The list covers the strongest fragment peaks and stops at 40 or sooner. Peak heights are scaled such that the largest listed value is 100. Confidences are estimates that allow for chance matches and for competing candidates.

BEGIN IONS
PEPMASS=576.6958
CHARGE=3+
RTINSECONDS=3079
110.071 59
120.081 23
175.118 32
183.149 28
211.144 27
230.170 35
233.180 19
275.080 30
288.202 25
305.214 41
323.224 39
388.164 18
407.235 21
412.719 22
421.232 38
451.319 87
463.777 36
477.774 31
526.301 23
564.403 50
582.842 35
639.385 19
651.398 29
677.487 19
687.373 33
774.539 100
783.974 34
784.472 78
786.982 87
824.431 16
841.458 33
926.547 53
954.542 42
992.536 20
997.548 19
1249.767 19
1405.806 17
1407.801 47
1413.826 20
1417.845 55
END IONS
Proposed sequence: [TMTpro]-DRQHLPLIK[TMTpro]
Certainty: 0.99
Also possible: none in contention
Monoisotopic mass: 1727.0703 Da; Share of listed intensity explained: 52%; Bond coverage: 5 of 8; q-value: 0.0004; Protein's organism: Homo sapiens; Observed mass: 1727.066 Da
What each peak is: 774.539 = y4, 451.319 = y1, 110.071 = Imm-H, 926.547 = a5, 564.403 = y2, 954.542 = b5, 305.214 = cleaved tag, 421.232 = b4(2+), 582.842 = b7(2+), 841.458 = b4, 687.373 = b3-17, 477.774 = b5(2+), 183.149 = LP-28 internal, 211.144 = LP internal, 526.301 = b6(2+), 412.719 = b4-17(2+), 677.487 = y3, 639.385 = b8(2+), 824.431 = b4-17

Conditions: Species of origin: Homo sapiens. Proteolysis: trypsin. Setup: Orbitrap Exploris 480, HCD.